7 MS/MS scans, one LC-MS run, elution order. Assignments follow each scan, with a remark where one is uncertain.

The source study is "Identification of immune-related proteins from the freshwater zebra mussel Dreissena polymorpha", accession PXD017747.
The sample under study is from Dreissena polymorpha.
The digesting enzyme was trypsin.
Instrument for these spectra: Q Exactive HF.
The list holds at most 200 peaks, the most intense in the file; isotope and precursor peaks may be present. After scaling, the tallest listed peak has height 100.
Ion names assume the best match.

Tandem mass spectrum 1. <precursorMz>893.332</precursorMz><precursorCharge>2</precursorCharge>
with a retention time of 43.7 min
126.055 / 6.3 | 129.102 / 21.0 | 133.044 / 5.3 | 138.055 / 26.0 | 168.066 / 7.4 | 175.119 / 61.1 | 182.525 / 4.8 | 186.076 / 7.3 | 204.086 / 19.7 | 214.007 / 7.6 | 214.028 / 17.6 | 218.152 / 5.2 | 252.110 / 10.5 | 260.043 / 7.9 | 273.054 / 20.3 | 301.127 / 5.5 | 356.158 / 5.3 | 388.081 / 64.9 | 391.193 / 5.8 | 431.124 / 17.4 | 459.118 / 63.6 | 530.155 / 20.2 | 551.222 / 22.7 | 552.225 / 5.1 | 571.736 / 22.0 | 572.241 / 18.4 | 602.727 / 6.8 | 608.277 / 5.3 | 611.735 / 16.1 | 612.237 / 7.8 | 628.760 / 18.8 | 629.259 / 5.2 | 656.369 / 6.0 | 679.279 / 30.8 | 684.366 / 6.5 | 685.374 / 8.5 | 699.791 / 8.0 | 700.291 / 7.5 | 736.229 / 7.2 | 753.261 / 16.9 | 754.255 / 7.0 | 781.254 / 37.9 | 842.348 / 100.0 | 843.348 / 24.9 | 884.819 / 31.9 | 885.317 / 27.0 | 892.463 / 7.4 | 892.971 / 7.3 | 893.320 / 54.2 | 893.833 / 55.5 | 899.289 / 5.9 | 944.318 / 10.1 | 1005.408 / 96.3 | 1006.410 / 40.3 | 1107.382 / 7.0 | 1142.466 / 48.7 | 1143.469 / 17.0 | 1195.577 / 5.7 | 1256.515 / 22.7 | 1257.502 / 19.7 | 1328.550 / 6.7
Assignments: 175.12 y(1), 391.19 y(3), 551.22 y(4), 679.28 y(5), 842.35 y(6), 1005.41 y(7), 1142.47 y(8), 571.74 y(8) 2+, 1256.52 y(9), 628.76 y(9) 2+, 699.79 y(11) 2+, 273.05 b(2), 388.08 b(3), 459.12 b(4), 530.16 b(5), 781.25 b(7), 944.32 b(8), 1107.38 b(9), 431.12 a(4), 753.26 a(7), 884.82 p-NH3 2+, 252.11 int NH, 301.13 int HY, 133.04 Imm-C(cam), 552.23 y(4) isotope, 572.24 y(8) 2+ isotope, 629.26 y(9) 2+ isotope, 700.29 y(11) 2+ isotope, 843.35 y(6) isotope, 885.32 p-NH3 2+ isotope, 1006.41 y(7) isotope, 1143.47 y(8) isotope
Best candidate: C(pyrocam)EDAANHYYQC(cam)TDR (prob. 75%)
Measured neutral mass: 1784.649 Da

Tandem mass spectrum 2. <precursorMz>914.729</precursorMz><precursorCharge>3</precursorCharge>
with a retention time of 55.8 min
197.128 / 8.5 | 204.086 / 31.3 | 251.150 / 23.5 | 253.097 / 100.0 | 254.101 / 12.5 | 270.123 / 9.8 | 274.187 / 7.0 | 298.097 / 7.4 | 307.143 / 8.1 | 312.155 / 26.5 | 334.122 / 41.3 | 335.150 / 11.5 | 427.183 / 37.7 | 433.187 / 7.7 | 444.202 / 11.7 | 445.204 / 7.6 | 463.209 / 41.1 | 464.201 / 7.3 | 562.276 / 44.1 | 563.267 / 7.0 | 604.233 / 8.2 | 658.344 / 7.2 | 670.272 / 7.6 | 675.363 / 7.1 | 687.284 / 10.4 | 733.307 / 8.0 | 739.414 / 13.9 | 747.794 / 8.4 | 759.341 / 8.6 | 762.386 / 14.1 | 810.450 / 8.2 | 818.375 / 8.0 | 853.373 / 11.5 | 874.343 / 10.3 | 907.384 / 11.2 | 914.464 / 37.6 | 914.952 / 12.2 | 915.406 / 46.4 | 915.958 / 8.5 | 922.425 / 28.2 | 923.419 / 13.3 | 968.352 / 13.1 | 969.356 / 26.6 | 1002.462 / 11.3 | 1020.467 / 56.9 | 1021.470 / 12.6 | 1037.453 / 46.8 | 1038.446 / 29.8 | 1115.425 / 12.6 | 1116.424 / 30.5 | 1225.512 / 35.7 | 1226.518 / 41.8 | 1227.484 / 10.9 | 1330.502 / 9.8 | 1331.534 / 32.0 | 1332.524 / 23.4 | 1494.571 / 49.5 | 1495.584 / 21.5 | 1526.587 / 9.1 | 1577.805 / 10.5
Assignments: 335.15 y(2), 463.21 y(3), 562.28 y(4), 675.36 y(5), 762.39 y(6), 922.43 y(7), 1037.45 y(8), 1225.51 y(10), 1526.59 y(13), 907.38 b(8), 1020.47 b(9), 759.34 b(14) 2+, 853.37 b(16) 2+, 1002.46 b(9)-H2O, 312.16 int PVD, 427.18 int PVDN(deam), 1021.47 b(9) isotope, 1226.52 y(10) isotope
Best candidate: TTC(cam)GTKEEIPVDN(deam)AGMDC(cam)SIVQC(cam)R (prob. 80%)
Measured neutral mass: 2741.165 Da

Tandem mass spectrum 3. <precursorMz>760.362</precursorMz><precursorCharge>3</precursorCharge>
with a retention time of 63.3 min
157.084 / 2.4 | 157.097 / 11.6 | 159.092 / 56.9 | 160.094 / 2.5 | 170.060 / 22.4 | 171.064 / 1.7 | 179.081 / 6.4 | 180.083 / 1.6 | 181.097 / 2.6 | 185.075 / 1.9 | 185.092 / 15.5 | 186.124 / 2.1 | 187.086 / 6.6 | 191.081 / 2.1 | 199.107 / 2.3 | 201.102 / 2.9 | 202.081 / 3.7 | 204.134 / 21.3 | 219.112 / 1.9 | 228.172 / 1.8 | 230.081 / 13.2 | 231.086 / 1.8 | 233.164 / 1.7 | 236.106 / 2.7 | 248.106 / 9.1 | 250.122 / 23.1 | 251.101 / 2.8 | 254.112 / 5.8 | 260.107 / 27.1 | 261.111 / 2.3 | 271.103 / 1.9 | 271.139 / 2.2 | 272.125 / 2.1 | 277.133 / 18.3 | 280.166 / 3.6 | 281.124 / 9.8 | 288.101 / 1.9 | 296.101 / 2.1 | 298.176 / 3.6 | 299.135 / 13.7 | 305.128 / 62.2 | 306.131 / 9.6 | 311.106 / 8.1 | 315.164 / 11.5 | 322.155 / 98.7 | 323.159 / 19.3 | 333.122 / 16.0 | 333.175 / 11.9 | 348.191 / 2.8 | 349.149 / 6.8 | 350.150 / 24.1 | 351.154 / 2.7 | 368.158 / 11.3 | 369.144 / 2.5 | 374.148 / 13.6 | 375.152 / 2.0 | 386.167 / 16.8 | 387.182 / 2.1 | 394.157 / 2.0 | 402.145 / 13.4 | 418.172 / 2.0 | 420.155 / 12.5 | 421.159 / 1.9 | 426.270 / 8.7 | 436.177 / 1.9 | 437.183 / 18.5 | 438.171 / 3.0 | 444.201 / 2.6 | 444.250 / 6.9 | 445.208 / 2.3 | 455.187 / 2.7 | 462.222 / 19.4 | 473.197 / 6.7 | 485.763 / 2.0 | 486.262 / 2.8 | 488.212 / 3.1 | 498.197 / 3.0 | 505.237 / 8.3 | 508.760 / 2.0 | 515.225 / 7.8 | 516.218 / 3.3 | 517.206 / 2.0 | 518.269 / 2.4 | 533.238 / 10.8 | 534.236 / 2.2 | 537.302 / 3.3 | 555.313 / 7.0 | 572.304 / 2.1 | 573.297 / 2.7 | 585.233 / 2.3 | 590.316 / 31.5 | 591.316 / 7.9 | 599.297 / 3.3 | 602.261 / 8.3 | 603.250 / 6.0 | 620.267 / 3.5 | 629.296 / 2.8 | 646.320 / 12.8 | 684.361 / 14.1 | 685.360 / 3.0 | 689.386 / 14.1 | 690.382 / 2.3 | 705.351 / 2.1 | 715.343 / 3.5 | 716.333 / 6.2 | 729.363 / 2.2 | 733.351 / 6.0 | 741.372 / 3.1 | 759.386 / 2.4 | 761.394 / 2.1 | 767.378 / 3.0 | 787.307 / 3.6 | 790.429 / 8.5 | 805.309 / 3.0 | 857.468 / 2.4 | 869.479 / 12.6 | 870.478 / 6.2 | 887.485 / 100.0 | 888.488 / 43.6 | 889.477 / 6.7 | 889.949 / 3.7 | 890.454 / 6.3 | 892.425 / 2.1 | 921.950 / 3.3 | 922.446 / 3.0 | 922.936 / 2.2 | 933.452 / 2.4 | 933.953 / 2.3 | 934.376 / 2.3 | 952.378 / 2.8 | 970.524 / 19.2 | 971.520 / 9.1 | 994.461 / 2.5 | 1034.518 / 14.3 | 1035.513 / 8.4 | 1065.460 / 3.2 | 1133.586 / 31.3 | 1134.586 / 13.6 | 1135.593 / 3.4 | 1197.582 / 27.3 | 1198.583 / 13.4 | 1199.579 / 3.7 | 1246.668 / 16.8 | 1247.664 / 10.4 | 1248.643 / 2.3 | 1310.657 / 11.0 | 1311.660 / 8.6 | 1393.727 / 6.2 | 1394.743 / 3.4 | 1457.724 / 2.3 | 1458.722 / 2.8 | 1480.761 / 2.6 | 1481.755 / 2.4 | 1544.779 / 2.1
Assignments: 204.13 y(2), 333.18 y(3), 462.22 y(4), 590.32 y(5), 689.39 y(6), 790.43 y(7), 887.49 y(8), 444.25 y(8) 2+, 1034.52 y(9), 1197.58 y(10), 599.30 y(10) 2+, 1310.66 y(11), 1457.72 y(12), 729.36 y(12) 2+, 1544.78 y(13), 921.95 y(16) 2+, 350.15 b(2), 437.18 b(3), 186.12 y(2)-H2O, 315.16 y(3)-H2O, 444.20 y(4)-H2O, 572.30 y(5)-H2O, 573.30 y(5)-NH3, 869.48 y(8)-H2O, 970.52 y(9)-CH4SO, 508.76 y(9)-H2O 2+, 1133.59 y(10)-CH4SO, 1246.67 y(11)-CH4SO, 1393.73 y(12)-CH4SO, 1480.76 y(13)-CH4SO, 889.95 y(16)-CH4SO 2+, 516.22 b(4)-H2O, 603.25 b(5)-H2O, 805.31 b(7)-NH3, 952.38 b(8)-NH3, 1065.46 b(9)-NH3, 322.16 a(2), 157.10 int SP-CO, 181.10 int PT-H2O, 185.09 int SP, 199.11 int PT, 202.08 int SN, 228.17 int VK, 251.10 int YS, 254.11 int SPS-H2O, 272.13 int SPS, 280.17 int PTV-H2O, 281.12 int PSN-H2O, 298.18 int PTV, 299.14 int PSN, 311.11 int YM(ox), 348.19 int SFI, 349.15 int NSF, 386.17 int SPSN, 426.27 int PTVK, 445.21 int M(ox)PTV, 533.24 int PSNSF, 555.31 int PTVKE, 646.32 int PSNSFI, 159.09 Imm-W, 160.09 Imm-W isotope, 323.16 a(2) isotope, 351.15 b(2) isotope, 591.32 y(5) isotope, 870.48 y(8)-H2O isotope, 888.49 y(8) isotope, 890.45 y(16)-CH4SO 2+ isotope, 922.45 y(16) 2+ isotope, 971.52 y(9)-CH4SO isotope, 1035.51 y(9) isotope, 1134.59 y(10)-CH4SO isotope, 1135.59 y(10)-CH4SO 2nd isotope, 1198.58 y(10) isotope, 1199.58 y(10) 2nd isotope, 1247.66 y(11)-CH4SO isotope, 1311.66 y(11) isotope, 1458.72 y(12) isotope, 1481.76 y(13)-CH4SO isotope
Best candidate: WYSPSNSFIYM(ox)PTVKEEGK (prob. 75%)
Measured neutral mass: 2278.064 Da

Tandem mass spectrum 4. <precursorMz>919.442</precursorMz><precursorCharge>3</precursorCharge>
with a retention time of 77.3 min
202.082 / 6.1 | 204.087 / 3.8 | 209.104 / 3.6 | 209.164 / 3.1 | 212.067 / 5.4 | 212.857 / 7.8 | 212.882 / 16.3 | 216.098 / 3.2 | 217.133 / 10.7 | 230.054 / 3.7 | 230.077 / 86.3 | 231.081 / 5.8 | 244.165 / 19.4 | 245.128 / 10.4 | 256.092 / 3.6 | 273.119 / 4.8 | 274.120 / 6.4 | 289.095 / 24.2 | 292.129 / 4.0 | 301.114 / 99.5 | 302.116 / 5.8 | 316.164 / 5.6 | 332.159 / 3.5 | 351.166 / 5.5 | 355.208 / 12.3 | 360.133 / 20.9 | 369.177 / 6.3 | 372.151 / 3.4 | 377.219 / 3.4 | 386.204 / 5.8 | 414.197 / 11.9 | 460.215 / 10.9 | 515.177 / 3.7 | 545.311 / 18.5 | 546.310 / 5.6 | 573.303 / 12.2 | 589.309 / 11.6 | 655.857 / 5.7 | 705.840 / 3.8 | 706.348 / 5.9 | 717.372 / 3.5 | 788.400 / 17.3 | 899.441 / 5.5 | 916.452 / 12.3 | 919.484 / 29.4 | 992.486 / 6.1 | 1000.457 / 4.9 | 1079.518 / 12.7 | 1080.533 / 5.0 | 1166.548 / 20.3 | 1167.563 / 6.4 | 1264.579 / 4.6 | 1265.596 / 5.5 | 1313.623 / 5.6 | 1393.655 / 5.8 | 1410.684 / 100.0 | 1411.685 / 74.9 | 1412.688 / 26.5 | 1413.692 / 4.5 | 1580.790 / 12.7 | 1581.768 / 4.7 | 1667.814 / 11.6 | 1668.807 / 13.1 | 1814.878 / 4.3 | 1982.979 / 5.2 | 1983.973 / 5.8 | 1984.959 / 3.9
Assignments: 355.21 y(3), 589.31 y(5), 717.37 y(6), 788.40 y(7), 916.45 y(8), 1079.52 y(9), 1166.55 y(10), 1313.62 y(11), 1410.68 y(12), 705.84 y(12) 2+, 1580.79 y(14), 1667.81 y(15), 1814.88 y(16), 1982.98 y(18), 230.08 b(2), 301.11 b(3), 414.20 b(4), 899.44 y(8)-NH3, 1393.66 y(12)-NH3, 212.07 b(2)-H2O, 202.08 a(2), 273.12 a(3), 386.20 a(4), 209.10 int HA, 216.10 int QS, 217.13 int PF-CO, 245.13 int PF, 274.12 int IC(cam), 289.10 int C(cam)Q, 292.13 int YQ, 316.16 int PAF, 332.16 int PFS, 360.13 int C(cam)QA, 460.22 int PAFSG, 573.30 int PAFSGL, 231.08 b(2) isotope, 302.12 b(3) isotope, 706.35 y(12) 2+ isotope, 1411.69 y(12) isotope, 1412.69 y(12) 2nd isotope, 1413.69 y(12) 3rd isotope, 1668.81 y(15) isotope, 1983.97 y(18) isotope
Best candidate: DNAIC(cam)QAPAFSGLPFSYQAQSFHAK isolated at M+1 (prob. 98%)
Elemental formula: C124H179N33O37S
Calculated mass: 2754.2860 Da
Bond coverage: 16 of 24
Measured neutral mass: 2755.304 Da (M+1 peak)

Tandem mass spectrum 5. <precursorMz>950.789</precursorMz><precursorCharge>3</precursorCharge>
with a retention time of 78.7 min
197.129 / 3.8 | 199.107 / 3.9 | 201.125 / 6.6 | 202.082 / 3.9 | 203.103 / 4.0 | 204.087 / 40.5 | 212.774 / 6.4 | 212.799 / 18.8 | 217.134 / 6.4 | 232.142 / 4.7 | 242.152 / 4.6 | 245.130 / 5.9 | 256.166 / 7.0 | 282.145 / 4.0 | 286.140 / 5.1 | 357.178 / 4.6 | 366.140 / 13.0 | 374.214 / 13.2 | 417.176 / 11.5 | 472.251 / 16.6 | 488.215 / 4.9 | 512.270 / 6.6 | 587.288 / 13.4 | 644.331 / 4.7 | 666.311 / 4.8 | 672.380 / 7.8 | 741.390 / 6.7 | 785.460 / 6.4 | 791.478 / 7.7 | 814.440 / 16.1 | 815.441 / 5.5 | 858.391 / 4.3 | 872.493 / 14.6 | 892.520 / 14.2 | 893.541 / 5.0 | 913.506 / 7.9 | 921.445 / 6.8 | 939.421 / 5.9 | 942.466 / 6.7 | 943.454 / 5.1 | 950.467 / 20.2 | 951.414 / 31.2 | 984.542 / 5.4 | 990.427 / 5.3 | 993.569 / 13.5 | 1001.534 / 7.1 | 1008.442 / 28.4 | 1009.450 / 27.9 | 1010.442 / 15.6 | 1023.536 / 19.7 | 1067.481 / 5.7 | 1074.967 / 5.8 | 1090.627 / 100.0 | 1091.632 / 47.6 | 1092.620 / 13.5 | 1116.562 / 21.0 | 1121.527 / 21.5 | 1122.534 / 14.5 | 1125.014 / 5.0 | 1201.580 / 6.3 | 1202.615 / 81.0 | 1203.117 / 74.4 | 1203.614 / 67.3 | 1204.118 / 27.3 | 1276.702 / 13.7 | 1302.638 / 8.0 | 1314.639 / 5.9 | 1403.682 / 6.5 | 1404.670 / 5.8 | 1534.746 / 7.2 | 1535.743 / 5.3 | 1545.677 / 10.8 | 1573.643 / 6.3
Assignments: 374.21 y(3), 672.38 y(6), 785.46 y(7), 872.49 y(8), 1001.53 y(9), 1116.56 y(10), 1302.64 y(11), 1403.68 y(12), 1534.75 y(13), 472.25 b(4), 741.39 b(7), 942.47 b(9), 1201.58 b(11), 1314.64 b(12), 858.39 b(15)-NH3 2+, 1535.74 y(13) isotope
Best candidate: RDVTPTASNMQLMTWDESLANIAQR isolated at M+2 (prob. 70%); alternatively RDVTPTASN(deam)MQLMTWDESLANIAQR isolated at M+1 (prob. 15%); alternatively RDVTPTASNMQ(deam)LMTWDESLANIAQR isolated at M+1 (prob. 5%)
Deamidation and a 13C precursor both add about 1 Da.
Measured neutral mass: 2849.345 Da (M+2 peak)

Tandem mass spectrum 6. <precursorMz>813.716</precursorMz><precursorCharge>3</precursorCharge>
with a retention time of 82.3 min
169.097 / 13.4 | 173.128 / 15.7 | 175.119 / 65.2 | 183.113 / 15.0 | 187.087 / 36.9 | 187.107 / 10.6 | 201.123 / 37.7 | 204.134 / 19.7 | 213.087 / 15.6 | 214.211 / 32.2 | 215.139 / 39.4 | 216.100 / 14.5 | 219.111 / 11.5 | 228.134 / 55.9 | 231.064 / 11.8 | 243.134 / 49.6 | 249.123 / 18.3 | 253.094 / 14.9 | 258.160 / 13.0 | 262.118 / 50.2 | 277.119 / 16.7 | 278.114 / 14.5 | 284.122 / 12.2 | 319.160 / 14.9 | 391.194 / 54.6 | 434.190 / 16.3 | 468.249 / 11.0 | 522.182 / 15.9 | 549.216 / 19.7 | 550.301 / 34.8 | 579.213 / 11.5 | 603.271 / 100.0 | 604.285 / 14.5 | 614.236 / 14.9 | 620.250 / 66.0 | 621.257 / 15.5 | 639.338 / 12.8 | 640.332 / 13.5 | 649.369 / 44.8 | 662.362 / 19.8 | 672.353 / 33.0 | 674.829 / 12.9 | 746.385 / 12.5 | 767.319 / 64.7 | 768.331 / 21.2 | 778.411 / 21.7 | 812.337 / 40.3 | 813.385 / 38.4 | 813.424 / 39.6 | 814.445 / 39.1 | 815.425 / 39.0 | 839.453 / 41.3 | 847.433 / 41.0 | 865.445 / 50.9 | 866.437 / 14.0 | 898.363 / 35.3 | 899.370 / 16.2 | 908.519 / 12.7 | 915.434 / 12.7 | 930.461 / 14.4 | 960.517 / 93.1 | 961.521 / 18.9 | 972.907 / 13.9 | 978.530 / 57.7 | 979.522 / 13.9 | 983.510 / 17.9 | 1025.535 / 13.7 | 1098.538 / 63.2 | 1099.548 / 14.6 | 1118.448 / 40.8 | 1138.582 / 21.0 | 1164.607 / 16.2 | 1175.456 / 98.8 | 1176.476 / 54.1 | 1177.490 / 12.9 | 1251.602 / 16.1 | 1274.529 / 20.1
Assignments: 204.13 y(2), 319.16 y(3), 434.19 y(4), 549.22 y(5), 620.25 y(6), 767.32 y(7), 898.36 y(8), 1118.45 y(10), 1175.46 y(11), 1274.53 y(12), 550.30 b(5), 649.37 b(6), 778.41 b(7), 865.45 b(8), 978.53 b(9), 1164.61 b(10), 187.11 y(2)-NH3, 847.43 b(8)-H2O, 960.52 b(9)-H2O, 813.39 p 3+, 278.11 int GGY, 621.26 y(6) isotope, 899.37 y(8) isotope, 961.52 b(9)-H2O isotope
Best candidate: ILHDAVESLWVGGYMFADDDGK isolated at M+1 (prob. 99%)
Elemental formula: C110H160N26O35S
Calculated mass: 2437.1260 Da
Bond coverage: 15 of 21
Measured neutral mass: 2438.126 Da (M+1 peak)

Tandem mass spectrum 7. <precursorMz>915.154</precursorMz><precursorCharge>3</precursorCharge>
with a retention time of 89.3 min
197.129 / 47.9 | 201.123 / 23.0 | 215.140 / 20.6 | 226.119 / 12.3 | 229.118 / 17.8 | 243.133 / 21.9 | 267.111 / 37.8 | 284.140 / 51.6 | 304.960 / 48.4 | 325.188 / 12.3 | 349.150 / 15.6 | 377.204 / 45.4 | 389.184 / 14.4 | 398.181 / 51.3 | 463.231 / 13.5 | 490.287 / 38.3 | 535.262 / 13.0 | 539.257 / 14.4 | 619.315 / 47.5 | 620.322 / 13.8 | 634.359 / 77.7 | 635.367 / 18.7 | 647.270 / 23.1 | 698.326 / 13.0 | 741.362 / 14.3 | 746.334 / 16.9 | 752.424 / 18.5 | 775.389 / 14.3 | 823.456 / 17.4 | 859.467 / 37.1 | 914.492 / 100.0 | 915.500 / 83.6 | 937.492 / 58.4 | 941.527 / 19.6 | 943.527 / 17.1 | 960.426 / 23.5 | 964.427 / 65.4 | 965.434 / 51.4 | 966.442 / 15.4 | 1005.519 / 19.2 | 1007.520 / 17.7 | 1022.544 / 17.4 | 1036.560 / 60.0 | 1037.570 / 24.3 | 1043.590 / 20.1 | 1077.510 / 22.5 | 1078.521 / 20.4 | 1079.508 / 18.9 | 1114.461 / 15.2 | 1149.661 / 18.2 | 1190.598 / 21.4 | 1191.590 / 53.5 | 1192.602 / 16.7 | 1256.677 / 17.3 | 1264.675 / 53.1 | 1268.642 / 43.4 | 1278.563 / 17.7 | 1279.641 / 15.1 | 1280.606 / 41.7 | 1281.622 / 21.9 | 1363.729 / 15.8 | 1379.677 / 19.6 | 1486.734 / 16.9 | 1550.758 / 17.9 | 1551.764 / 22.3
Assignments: 377.20 y(3), 490.29 y(4), 752.42 y(6), 823.46 y(7), 937.49 y(8), 1036.56 y(9), 1149.66 y(10), 1264.68 y(11), 1363.73 y(12), 634.36 b(6), 859.47 b(9), 1022.54 b(10), 1280.61 b(12), 1379.68 b(13), 1005.52 b(10)-NH3, 226.12 int PGA, 349.15 int NAY, 389.18 int PGAY, 647.27 int PGAYEE, 635.37 b(6) isotope, 1037.57 y(9) isotope
Best candidate: KTGAYLPGAYEEVVDIVNAYVLTEK isolated at M+1 (prob. 90%)
Elemental formula: C126H196N28O40
Calculated mass: 2741.4164 Da
Bond coverage: 13 of 24
Measured neutral mass: 2742.440 Da (M+1 peak)